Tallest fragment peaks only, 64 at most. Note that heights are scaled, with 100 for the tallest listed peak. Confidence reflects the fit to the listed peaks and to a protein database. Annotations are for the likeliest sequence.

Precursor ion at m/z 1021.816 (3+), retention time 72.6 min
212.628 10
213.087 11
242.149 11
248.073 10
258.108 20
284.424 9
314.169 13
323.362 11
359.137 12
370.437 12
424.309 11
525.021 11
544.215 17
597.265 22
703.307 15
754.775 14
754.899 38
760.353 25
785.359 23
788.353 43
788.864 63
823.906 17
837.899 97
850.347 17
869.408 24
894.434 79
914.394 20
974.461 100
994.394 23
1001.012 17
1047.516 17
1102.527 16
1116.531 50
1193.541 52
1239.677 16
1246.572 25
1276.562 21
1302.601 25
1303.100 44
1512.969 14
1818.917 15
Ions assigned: 1116.531 is y_10, 1276.562 is y_11, 1193.541 is b_12, 597.265 is b_12^2+, 703.307 is b_14^2+, 788.353 is b_16^2+, 837.899 is b_17^2+, 894.434 is b_18^2+, 974.461 is b_19^2+, 1302.601 is b_25^2+, 314.169 is y_3-H2O, 213.087 is internal PD, 242.149 is internal QL, 258.108 is internal QE, 359.137 is internal C(cam)PT, 544.215 is internal PTGC(cam)Q, 1303.100 is b_25^2+ iso1
Candidate sequences: {"KAPDAGGC(cam)LHADPDLGVLC(cam)PTGC(cam)QLQEAL": "90%"}
Monoisotopic mass: 3062.4260 Da | Explained intensity: 58% | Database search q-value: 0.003 | Protein: Fibrinogen beta chain (FGB, P02675) | Protein's organism: Homo sapiens | Specificity: one end was not made by the enzyme | Order taken from the database: K1-D12, P13-D14, L15-G16, P20-L25, Q26-L29

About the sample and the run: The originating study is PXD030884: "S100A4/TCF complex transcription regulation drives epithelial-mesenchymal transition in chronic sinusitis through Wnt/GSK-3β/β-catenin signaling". Sample origin: Homo sapiens. Label-free proteomic comparison of nasal mucosal tissue from patients with chronic rhinosinusitis and matched non-CRS control subjects, to find differentially expressed proteins linked to epithelial-mesenchymal transition. Only one CRS patient run is present in this deposit. Sample details: material: nasal mucosa tissue; clinical group: chronic rhinosinusitis. The protein sample was treated with trypsin for digestion. Instrument: Q Exactive HF, HCD.